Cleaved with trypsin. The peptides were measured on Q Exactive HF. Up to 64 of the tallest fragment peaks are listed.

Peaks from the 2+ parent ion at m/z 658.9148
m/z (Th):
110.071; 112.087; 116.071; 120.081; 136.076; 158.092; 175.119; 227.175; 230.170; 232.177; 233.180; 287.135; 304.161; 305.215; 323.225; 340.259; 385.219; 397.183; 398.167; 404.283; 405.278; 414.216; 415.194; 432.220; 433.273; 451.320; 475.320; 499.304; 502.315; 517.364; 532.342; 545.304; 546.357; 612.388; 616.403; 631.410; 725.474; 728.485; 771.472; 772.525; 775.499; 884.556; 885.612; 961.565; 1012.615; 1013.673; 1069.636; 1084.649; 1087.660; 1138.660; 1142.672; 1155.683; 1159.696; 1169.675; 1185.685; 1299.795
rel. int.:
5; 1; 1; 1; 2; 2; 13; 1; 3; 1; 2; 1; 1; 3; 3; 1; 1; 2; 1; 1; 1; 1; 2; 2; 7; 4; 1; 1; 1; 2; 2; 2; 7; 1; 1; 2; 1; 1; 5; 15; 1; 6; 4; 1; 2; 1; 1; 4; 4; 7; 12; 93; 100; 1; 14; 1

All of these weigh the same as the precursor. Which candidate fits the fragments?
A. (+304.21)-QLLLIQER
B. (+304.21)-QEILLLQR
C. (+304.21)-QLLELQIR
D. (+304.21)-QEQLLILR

(A)
Matched b and y ions stand at 11 for A, 3 for B, 5 for C and 3 for D.

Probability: 0.99
Labelled peaks: 772.525 is b4+, 175.119 is y1+, 546.357 is b2+, 433.273 is b1+, 884.556 is y7+, 771.472 is y6+, 885.612 is b5+, 305.215 is tag ion, 158.092 is y1-NH3+, 545.304 is y4+, 415.194 is y3-NH3+, 432.220 is y3+, 405.278 is a1+, 1013.673 is b6+, 304.161 is y2+, 112.087 is immonium R-NH3, 287.135 is y2-NH3+